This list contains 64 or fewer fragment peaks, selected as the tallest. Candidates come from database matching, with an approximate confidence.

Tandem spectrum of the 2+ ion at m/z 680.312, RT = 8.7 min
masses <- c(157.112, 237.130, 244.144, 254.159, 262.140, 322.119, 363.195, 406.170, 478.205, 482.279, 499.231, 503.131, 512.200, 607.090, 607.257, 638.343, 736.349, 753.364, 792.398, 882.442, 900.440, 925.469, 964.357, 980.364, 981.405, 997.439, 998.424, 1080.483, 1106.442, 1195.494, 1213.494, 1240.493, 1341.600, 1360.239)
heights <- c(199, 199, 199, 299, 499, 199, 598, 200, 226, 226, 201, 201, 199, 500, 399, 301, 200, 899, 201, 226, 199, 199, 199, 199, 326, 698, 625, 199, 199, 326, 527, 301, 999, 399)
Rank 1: RPAGQQDEDTDK - 99%
PTMs: none
Formula: C53H86N18O24
Explained intensity: 43%
Protein: V-type proton ATPase subunit a (Tcirg1, Q91W06)
Protein positions: 669-680
Species: Mus musculus
Precursor neutral mass: 1358.609 Da
Ion assignments: 237.13 = b2-NH3; 254.16 = b2; 262.14 = y2; 478.21 = y4; 607.26 = y5; 638.34 = b6; 736.35 = b7-NH3; 753.36 = b7; 997.44 = b9; 1080.48 = b10-H2O; 1106.44 = y10; 1195.49 = b11-H2O; 1213.49 = b11

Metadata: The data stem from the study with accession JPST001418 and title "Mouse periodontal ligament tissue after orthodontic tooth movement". The biological material was derived from Mus musculus. The study profiles the extracellular matrix proteome of mouse molar periodontal ligament and how it changes under mechanical loading. Orthodontic tooth movement was induced with a coil spring for 14 days, the contralateral molar served as control, and the mesial (compression) and distal (tension) sides of the ligament were laser-microdissected and analysed separately. Recorded for this sample: strain: C57BL/6J; material: periodontal ligament, mesial side (compression); treatment: orthodontic tooth movement (Ni-Ti coil spring, 25 gf); time: 14 days. The digestion used trypsin. Data were collected on TripleTOF 5600.